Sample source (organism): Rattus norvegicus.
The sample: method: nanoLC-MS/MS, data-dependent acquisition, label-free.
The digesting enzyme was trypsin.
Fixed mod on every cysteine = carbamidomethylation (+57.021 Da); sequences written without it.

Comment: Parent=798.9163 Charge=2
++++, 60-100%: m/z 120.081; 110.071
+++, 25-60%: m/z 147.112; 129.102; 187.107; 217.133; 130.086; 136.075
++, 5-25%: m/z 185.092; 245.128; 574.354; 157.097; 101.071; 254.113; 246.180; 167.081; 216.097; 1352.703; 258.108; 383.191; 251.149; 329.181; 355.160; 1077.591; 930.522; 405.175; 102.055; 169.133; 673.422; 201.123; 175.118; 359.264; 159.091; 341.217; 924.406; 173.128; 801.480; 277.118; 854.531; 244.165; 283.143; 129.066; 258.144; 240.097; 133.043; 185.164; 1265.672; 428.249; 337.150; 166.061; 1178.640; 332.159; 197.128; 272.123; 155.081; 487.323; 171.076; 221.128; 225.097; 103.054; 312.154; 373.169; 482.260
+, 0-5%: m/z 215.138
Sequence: FPSSTFEQVSQLVK [high, 99%]
Modified residues: none
Elemental formula: C73H113N17O23
Precursor mass error: -0.9 ppm
Cleavages seen: 12 of 13
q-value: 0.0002
Taxon: Rattus norvegicus
Precursor neutral mass: 1595.818 Da
Explained peaks:
m/z 120.081: immonium F
m/z 147.112: y1
m/z 129.102: y1-18
m/z 217.133: a2
m/z 130.086: y1-17
m/z 245.128: b2
m/z 574.354: y5
m/z 101.071: immonium Q
m/z 254.113: int PSS-18
m/z 246.180: y2
m/z 1352.703: y12
m/z 329.181: int SQL
m/z 1077.591: y9
m/z 930.522: y8
m/z 405.175: int FEQ
m/z 102.055: immonium E
m/z 673.422: y6
m/z 359.264: y3
m/z 341.217: int QLV
m/z 924.406: b8
m/z 801.480: y7
m/z 1265.672: y11
m/z 428.249: int VSQL
m/z 1178.640: y10
m/z 332.159: b3
m/z 272.123: int PSS
m/z 487.323: y4
m/z 373.169: int PSST